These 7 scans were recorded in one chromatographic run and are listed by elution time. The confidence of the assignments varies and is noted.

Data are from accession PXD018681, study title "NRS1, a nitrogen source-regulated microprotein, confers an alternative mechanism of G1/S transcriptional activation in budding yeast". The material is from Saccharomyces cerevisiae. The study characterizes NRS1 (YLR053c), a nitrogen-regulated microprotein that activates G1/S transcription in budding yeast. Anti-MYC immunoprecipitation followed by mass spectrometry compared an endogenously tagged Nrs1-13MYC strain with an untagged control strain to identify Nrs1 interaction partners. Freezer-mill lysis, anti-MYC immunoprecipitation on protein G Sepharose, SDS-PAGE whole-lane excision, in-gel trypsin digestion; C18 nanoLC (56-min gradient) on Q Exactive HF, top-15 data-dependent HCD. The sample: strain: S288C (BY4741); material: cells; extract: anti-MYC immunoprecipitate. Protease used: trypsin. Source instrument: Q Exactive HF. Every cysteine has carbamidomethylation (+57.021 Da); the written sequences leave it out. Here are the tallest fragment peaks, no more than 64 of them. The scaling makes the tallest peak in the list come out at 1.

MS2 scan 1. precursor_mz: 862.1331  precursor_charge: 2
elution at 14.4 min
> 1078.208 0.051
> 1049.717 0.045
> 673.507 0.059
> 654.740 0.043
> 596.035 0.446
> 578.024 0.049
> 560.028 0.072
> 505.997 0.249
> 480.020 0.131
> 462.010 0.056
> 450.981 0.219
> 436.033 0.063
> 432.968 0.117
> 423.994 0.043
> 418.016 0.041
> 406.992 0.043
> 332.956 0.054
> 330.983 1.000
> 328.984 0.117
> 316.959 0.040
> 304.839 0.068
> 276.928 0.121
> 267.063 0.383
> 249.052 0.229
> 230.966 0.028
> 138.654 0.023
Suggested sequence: not identified

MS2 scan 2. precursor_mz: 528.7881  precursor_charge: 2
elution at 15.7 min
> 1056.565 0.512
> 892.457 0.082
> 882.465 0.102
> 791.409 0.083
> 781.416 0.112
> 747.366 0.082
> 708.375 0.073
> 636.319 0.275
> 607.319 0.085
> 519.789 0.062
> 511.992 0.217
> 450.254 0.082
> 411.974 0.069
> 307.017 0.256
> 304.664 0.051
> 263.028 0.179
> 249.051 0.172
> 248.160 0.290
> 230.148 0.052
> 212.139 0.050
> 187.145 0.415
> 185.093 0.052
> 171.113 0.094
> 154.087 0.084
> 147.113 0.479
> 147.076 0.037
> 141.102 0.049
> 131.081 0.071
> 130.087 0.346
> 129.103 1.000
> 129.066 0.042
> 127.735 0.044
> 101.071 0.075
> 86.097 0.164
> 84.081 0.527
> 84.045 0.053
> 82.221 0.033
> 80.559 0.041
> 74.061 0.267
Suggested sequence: no reliable match

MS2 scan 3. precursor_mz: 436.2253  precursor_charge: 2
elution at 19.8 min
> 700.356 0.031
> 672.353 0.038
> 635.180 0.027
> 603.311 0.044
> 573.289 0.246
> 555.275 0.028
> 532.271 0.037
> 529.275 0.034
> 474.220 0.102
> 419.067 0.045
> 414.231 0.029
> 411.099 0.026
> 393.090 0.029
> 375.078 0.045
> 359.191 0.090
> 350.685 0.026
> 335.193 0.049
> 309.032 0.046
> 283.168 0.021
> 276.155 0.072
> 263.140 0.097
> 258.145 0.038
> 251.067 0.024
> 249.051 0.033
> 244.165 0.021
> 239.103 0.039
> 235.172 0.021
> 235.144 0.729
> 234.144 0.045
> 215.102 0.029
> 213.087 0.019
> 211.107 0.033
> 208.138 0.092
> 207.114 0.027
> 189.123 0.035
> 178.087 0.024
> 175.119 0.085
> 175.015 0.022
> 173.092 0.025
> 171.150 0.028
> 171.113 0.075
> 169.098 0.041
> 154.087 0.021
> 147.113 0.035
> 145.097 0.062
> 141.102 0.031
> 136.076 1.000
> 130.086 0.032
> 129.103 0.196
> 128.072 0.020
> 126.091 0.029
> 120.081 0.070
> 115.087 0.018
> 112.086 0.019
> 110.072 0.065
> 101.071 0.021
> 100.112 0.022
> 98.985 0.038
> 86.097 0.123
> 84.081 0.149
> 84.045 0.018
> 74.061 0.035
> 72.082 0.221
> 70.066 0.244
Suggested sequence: unidentified

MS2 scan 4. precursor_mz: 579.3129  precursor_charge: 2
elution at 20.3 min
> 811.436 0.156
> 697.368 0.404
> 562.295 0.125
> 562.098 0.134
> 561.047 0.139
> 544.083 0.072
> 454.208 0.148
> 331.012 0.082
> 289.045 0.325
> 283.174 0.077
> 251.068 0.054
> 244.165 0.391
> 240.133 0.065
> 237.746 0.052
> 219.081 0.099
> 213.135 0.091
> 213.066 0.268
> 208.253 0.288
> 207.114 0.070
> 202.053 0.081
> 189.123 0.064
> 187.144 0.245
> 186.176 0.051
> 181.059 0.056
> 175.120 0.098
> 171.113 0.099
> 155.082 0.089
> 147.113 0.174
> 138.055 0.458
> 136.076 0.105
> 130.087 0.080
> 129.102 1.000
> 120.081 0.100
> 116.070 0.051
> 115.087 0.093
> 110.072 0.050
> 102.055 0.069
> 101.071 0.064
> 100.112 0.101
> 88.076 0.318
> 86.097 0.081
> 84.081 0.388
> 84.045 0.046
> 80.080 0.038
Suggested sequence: unidentified

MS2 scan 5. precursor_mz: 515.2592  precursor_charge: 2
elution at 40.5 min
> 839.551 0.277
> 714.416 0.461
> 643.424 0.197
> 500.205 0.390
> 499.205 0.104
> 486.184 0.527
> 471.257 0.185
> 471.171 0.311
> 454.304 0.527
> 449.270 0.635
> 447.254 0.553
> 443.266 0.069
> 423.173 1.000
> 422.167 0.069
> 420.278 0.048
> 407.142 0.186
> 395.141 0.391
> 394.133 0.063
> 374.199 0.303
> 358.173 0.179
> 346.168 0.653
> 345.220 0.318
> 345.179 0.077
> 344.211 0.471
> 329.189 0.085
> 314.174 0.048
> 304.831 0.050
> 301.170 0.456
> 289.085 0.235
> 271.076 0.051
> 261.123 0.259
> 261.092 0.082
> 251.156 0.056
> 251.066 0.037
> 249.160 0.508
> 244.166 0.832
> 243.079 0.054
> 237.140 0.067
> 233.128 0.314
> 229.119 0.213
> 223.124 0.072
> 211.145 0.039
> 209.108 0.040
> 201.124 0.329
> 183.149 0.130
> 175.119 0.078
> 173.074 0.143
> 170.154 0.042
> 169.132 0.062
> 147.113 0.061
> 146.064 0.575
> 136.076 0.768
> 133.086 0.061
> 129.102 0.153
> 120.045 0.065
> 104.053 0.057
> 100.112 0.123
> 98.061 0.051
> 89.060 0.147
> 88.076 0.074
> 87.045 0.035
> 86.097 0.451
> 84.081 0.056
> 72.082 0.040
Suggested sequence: unassigned

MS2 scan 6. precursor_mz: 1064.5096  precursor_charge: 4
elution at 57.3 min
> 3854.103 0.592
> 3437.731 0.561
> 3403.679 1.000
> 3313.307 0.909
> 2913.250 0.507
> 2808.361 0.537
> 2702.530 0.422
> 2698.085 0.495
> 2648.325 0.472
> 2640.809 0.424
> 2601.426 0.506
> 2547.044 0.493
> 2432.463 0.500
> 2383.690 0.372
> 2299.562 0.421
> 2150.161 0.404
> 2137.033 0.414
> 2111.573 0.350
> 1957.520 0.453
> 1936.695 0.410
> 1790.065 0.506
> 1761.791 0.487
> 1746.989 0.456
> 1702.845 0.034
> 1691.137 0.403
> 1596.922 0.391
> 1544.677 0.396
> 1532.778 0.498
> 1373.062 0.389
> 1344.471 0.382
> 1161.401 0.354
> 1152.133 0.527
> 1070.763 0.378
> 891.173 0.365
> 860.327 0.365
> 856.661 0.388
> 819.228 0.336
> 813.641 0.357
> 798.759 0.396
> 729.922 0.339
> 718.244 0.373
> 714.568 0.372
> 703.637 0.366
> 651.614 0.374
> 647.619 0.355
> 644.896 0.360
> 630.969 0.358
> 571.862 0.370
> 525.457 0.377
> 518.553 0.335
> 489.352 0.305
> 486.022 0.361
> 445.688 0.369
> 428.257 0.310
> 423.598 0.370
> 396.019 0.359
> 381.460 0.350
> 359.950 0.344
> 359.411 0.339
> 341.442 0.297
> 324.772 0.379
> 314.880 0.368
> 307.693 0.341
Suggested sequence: unidentified

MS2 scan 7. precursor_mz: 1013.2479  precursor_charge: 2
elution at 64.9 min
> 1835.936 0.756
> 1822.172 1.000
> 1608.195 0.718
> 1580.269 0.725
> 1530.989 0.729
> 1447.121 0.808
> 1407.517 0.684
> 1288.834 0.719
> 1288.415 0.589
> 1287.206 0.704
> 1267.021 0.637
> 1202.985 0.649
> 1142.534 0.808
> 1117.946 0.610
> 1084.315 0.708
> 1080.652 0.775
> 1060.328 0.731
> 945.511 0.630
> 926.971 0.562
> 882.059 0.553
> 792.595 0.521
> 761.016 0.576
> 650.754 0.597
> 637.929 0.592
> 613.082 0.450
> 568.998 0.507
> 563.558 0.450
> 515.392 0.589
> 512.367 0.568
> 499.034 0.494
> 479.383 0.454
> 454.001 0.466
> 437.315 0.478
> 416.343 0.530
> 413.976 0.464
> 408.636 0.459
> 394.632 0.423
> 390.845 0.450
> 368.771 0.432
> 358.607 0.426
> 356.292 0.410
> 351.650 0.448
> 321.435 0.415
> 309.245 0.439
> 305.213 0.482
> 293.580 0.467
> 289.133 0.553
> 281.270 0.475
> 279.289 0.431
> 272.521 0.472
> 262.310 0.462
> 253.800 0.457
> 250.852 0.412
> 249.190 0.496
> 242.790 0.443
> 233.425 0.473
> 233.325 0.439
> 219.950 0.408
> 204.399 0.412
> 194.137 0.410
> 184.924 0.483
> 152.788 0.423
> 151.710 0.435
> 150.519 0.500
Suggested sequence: no peptide assigned